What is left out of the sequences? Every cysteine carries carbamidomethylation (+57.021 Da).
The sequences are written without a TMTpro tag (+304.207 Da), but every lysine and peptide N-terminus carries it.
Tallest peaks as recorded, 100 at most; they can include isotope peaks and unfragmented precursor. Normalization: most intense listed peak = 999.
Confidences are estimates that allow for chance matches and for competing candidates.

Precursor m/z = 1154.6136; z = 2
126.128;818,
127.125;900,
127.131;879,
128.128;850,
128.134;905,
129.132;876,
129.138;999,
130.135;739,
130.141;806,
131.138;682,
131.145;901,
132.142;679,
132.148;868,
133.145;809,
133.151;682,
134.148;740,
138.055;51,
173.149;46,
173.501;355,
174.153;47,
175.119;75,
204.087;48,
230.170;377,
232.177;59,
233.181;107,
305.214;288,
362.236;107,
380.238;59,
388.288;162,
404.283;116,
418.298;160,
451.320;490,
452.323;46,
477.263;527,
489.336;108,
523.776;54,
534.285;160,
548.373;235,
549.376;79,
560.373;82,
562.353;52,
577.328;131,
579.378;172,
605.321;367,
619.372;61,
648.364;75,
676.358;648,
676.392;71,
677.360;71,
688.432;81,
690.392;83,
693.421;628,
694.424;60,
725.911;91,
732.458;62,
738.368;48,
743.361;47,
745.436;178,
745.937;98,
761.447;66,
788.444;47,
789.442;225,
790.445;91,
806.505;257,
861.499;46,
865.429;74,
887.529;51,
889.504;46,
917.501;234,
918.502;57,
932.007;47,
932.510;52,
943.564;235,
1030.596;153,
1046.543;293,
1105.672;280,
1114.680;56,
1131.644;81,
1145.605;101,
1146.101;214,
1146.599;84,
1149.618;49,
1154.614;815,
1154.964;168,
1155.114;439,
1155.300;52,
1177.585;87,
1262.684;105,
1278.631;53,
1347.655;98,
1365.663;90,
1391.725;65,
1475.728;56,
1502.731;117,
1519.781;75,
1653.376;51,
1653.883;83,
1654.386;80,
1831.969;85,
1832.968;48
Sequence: GDGAALQEMTSHINQK
Estimated confidence: confident, 99%
Chemical formula: C85[13C]14H164N24[15N]4O32S; Mass error: -0.5 ppm; Intensity explained: 84%; Observed mass: 2307.213 Da; Residues whose order the peaks leave open: none
Annotation: {"451.320": "y1 +K", "579.378": "y2 +Q", "693.421": "y3 +N", "806.505": "y4 +I", "943.564": "y5 +H", "1030.596": "y6 +S", "1131.644": "y7 +T", "1262.684": "y8 +M", "1391.725": "y9 +E", "1519.781": "y10 +Q", "1831.969": "y14", "362.236": "b1 +G", "477.263": "b2 +D", "534.285": "b3 +G", "605.321": "b4 +A", "676.358": "b5 +A", "789.442": "b6 +L", "917.501": "b7 +Q", "1046.543": "b8 +E", "1177.585": "b9 +M", "1278.631": "b10 +T", "1365.663": "b11 +S", "1502.731": "b12 +H", "865.429": "b14(2+) +IN", "562.353": "y2-NH3", "676.392": "y3-NH3", "1347.655": "b11-H2O", "577.328": "a4", "648.364": "a5", "761.447": "a6", "889.504": "a7", "1145.605": "parent-H2O(2+)", "1146.101": "parent-NH3(2+)", "1154.614": "parent(2+)", "305.214": "cleaved tag", "126.128": "reporter ion", "127.125": "reporter ion", "127.131": "reporter ion", "128.128": "reporter ion", "128.134": "reporter ion", "129.132": "reporter ion", "129.138": "reporter ion", "130.135": "reporter ion", "130.141": "reporter ion", "131.138": "reporter ion", "131.145": "reporter ion", "132.142": "reporter ion", "132.148": "reporter ion", "133.145": "reporter ion", "133.151": "reporter ion", "134.148": "reporter ion", "452.323": "y1 iso1", "677.360": "b5 iso1", "694.424": "y3 iso1", "790.445": "b6 iso1", "918.502": "b7 iso1", "1146.599": "parent-NH3(2+) iso1", "1155.114": "parent(2+) iso1", "1832.968": "y14 iso1"}

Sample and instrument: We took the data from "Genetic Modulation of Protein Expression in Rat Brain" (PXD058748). Organism: Rattus norvegicus. For digestion, trypsin was used. Spectra were recorded on Orbitrap Fusion using HCD fragmentation.